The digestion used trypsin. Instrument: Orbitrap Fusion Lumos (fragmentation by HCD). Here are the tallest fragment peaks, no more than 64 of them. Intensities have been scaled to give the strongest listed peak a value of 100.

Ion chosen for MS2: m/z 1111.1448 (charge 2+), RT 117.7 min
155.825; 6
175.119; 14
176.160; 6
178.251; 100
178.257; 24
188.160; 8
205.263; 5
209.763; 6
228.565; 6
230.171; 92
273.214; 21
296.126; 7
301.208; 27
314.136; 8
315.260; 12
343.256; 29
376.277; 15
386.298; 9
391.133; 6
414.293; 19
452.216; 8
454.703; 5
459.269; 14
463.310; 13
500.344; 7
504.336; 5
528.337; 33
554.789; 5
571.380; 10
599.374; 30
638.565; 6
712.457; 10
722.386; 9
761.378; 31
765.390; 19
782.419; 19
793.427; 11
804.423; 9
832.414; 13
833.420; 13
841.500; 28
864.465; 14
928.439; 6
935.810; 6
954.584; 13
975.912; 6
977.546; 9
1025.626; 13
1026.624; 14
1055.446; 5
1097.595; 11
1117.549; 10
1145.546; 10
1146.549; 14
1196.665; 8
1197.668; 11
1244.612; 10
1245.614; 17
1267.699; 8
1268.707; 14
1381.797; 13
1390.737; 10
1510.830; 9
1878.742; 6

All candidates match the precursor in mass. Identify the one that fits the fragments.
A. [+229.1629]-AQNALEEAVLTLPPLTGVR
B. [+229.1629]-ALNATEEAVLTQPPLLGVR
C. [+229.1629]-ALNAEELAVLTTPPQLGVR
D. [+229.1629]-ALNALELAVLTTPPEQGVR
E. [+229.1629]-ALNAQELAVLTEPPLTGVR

Candidate D. Number of matched b and y ions: 3 for A, 5 for B, 5 for C, 14 for D and 5 for E.

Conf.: confident
Explained peaks:
ion	m/z
y1+	175.12
cleaved tag	230.17
a1+	273.21
b1+	301.21
a2+	386.30
b2+	414.29
internal PPEQ	452.22
y4+	459.27
a3+	500.34
b3+	528.34
a4+	571.38
b4+	599.37
b5+	712.46
y7-NH3+	765.39
y7+	782.42
b6+	841.50
b7+	954.58
b8+	1025.63
b8+ 13C	1026.62
y10+	1097.60
y11+	1196.67
y11+ 13C	1197.67
y12+	1267.70